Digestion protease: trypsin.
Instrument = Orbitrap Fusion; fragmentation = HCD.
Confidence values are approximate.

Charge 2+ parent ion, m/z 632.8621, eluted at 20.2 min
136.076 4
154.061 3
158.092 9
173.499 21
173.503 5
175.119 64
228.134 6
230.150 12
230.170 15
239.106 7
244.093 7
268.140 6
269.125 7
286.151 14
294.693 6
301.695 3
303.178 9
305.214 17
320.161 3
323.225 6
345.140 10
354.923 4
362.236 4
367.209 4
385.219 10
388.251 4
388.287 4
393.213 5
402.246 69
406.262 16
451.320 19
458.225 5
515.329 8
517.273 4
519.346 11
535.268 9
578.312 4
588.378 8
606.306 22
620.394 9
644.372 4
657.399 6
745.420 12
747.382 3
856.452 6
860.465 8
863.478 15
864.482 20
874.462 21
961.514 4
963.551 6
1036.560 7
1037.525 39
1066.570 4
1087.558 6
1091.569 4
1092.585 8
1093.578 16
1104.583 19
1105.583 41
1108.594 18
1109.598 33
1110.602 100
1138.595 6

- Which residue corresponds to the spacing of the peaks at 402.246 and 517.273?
  The step is 115.027; aspartate (D) has residue mass 115.027 and matches it.

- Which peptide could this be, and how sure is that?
  [+304.2071]-TLTQDNIR (near certain)

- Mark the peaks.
  y1-NH3	158.092
y1	175.119
cleaved tag	305.214
internal-TQD	345.140
y3-NH3	385.219
y3	402.246
b1	406.262
internal-LTQD	458.225
y4	517.273
b2	519.346
b3	620.394
b5	863.478

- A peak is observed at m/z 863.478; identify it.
  The signal at m/z 863.478 is annotated b5: the first 5 residues (TLTQD), charge 1+.

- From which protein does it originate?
  Fatty acid 2-hydroxylase (Fa2h, Q2LAM0), residues 190 to 197 (shared; other genes: 1).